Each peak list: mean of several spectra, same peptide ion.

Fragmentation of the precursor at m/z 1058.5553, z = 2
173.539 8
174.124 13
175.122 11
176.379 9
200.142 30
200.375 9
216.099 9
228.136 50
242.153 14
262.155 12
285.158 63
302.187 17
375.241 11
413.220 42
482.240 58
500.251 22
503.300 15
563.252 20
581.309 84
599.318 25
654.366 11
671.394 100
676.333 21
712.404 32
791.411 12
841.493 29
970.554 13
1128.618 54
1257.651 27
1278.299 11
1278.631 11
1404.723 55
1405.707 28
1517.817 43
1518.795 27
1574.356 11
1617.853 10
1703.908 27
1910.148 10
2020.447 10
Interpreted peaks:
ion	m/z
y1 +R	175.122
y2 +S	262.155
y3 +I	375.241
y4 +Q	503.300
y6 +PA	671.394
y8 +GL	841.493
y9 +E	970.554
y11 +GT	1128.618
y12 +E	1257.651
y13 +F	1404.723
y14 +I	1517.817
y16 +SV	1703.908
b2 +(cam)-VA	228.136
b3 +G	285.158
b4 +Q	413.220
b5 +S	500.251
b6 +V	599.318
b7 +I	712.404
y6-NH3	654.366
b5-H2O	482.240
b6-H2O	581.309
a2	200.142
internal-QS	216.099
internal-QI	242.153
y13 isotope	1405.707
Best candidate: (cam)-VAGQSVIFEGTEGLPAQISR, high
PTMs: carbamidomethylation on the N-terminus | Formula: C92H150N26O31 | Calculated mass: 2115.0960 Da | Explained intensity: 81% | From protein: NMN amidohydrolase-like protein YfaY (yfaY, P77808) | Position in protein: 242-261 | Organism: Escherichia coli

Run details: This sample is of Escherichia coli origin. The fragmentation method was HCD.